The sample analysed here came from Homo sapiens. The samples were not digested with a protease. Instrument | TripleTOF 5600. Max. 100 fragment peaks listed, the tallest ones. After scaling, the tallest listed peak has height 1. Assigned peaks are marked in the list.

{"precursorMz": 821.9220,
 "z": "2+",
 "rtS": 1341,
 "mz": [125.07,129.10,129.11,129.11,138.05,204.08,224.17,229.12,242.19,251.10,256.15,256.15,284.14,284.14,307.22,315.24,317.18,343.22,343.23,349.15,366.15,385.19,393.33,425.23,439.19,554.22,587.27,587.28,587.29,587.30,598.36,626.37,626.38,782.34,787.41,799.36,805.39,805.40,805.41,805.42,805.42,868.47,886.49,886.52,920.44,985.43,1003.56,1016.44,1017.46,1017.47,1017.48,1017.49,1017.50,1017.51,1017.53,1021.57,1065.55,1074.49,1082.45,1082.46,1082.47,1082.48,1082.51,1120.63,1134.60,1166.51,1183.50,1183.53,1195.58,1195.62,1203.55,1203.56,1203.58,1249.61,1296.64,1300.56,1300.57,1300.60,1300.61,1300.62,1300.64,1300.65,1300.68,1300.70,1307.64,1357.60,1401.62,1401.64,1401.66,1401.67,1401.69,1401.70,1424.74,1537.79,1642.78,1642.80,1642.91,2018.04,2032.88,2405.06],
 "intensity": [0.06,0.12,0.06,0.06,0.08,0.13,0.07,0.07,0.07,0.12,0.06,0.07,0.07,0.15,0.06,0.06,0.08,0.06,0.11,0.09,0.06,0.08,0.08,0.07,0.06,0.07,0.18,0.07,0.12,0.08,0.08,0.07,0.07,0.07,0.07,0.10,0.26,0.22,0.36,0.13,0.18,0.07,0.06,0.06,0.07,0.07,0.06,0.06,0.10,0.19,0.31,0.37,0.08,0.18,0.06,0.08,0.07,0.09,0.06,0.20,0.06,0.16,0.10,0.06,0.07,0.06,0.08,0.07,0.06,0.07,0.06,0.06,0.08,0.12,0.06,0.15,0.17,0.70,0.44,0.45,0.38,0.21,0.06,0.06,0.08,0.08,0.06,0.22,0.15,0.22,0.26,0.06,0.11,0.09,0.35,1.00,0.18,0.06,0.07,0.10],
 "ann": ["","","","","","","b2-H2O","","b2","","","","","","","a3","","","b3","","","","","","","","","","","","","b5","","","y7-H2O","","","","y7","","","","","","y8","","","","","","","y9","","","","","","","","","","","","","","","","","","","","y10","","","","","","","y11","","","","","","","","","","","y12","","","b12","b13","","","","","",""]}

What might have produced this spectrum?
- KITPWPDSRDLDLS: 99%

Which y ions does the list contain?
y7, y8, y9, y10, y11 and y12.